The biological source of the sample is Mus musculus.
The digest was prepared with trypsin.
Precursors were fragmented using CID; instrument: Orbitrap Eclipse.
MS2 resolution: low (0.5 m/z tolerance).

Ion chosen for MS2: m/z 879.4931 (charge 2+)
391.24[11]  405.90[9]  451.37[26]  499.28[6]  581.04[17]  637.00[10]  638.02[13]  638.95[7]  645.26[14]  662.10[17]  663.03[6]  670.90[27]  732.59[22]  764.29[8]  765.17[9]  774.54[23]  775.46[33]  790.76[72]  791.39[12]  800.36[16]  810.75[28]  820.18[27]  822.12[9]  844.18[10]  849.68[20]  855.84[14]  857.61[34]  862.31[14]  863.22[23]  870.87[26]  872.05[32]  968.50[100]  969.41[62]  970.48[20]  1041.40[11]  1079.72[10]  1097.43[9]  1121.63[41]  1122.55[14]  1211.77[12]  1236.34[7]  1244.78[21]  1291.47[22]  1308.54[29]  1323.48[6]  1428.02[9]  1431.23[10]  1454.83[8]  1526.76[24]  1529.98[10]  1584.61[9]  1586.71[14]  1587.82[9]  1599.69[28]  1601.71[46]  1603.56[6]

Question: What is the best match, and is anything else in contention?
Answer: (tmtpro)-TQQQPPHGEK(tmtpro) (prob. 95%)

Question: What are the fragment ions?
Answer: y1 (451.37); y4 (774.54); y6 (968.50); b4 (790.76); b7 (1121.63); b3-NH3 (645.26); precursor-H2O++ (870.87); y6 13C (969.41); b7 13C (1122.55)

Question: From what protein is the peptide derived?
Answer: Valine--tRNA ligase (Vars1, Q9Z1Q9), residues 253 to 262.

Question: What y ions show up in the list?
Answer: y1, y4 and y6.

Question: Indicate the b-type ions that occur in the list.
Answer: b4 and b7.